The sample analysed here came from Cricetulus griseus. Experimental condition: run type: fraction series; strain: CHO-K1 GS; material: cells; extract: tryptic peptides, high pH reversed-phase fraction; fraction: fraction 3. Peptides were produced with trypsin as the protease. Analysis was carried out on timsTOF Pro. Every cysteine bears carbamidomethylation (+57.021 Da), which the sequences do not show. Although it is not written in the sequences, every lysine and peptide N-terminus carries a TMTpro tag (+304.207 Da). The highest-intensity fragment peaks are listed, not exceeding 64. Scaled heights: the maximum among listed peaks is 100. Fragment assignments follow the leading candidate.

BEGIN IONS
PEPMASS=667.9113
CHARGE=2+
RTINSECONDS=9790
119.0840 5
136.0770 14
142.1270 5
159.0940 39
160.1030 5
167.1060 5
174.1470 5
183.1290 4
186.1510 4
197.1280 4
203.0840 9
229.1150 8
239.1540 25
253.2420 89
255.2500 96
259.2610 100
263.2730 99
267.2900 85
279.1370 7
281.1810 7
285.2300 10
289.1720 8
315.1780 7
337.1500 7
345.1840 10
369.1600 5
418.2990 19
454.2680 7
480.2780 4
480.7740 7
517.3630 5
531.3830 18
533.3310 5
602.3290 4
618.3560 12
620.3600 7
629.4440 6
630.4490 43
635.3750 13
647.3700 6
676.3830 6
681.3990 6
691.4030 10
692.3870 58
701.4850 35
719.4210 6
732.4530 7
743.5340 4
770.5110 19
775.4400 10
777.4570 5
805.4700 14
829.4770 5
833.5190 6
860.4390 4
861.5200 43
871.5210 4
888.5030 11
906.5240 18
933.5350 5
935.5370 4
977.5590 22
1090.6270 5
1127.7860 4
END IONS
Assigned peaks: 635.3750: b3; 692.3870: b4; 805.4700: b5; 888.5030: b6-H2O; 906.5240: b6; 977.5590: b7; 1090.6270: b8
Proposed peptide: TTQGLTALLL - fair
Observed mass: 1333.808 Da